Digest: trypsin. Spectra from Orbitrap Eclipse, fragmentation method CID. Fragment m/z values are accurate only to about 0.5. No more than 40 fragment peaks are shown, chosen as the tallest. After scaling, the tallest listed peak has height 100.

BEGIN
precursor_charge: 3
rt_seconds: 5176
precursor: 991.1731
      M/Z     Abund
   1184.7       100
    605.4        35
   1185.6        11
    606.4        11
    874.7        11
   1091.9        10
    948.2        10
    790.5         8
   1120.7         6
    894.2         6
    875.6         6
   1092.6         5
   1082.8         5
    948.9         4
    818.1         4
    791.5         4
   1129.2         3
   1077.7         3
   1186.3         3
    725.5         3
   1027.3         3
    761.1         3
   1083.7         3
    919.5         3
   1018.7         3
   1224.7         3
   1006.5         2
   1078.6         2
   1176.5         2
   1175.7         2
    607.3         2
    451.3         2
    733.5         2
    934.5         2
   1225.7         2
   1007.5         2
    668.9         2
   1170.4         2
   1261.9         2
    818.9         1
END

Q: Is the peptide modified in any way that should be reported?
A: Yes, this peptide has a TMTpro tag on the N-terminus, carbamidomethylation on C1, carbamidomethylation on C6 and a TMTpro tag on K21.

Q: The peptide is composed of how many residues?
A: Residue count: 21.

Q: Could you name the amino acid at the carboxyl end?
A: Residue: lysine (K).

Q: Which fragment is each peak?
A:
ion	m/z
y1	451.3
y3	605.4
y4	733.5
y5	790.5
y6	919.5
y7	1006.5
y8	1077.7
y9	1224.7
b9^2	725.5
b10^2	761.1
b11^2	818.1
b12^2	874.7
b13^2	948.2
b15^2	1027.3
b16^2	1091.9
y3 isotope	606.4
y5 isotope	791.5
y7 isotope	1007.5
y8 isotope	1078.6
y9 isotope	1225.7

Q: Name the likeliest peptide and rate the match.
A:
1) [TMTpro]-C[Carbamidomethyl]HDFQC[Carbamidomethyl]ALLANLFASEGQPGK[TMTpro] - high

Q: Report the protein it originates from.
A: Ester hydrolase C11orf54 (C11orf54, Q9H0W9), residues 149 to 169.

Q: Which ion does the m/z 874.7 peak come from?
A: The annotation at m/z 874.7 is b12^2, which stands for the first 12 residues (CHDFQCALLANL), charge 2+.

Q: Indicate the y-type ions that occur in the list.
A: y1, y3, y4, y5, y6, y7, y8 and y9.

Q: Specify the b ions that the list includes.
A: b9, b10, b11, b12, b13, b15 and b16.